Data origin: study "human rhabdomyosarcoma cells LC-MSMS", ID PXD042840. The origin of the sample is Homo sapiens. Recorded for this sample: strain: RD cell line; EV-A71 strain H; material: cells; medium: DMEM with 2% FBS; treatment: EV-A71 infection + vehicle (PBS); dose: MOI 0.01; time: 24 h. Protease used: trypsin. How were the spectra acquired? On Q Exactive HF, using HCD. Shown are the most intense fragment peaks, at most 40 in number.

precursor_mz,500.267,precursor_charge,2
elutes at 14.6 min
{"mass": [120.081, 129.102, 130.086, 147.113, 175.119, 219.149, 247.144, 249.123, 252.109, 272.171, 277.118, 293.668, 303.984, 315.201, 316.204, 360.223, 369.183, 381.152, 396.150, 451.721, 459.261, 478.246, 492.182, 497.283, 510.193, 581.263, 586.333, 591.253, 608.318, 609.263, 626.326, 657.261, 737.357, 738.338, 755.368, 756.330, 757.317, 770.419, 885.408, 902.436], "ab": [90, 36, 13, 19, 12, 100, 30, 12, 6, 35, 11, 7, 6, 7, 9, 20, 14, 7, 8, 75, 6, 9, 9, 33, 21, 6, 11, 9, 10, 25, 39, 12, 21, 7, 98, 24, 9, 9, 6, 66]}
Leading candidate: AASPSPQSVR
Certainty: 90%
Chemical formula: C41H70N14O15 | Theoretical neutral mass: 998.5145 Da | Matched intensity: 4% | Backbone bonds with an ion: 3 of 9 | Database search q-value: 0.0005 | Protein match: Serine/arginine repetitive matrix protein 1 (SRRM1, Q8IYB3) | Protein positions: 736-745 | Organism: Homo sapiens | Precursor neutral mass: 998.519 Da
Explained peaks:
175.119	y1
586.333	y5
770.419	y7
293.668	y5++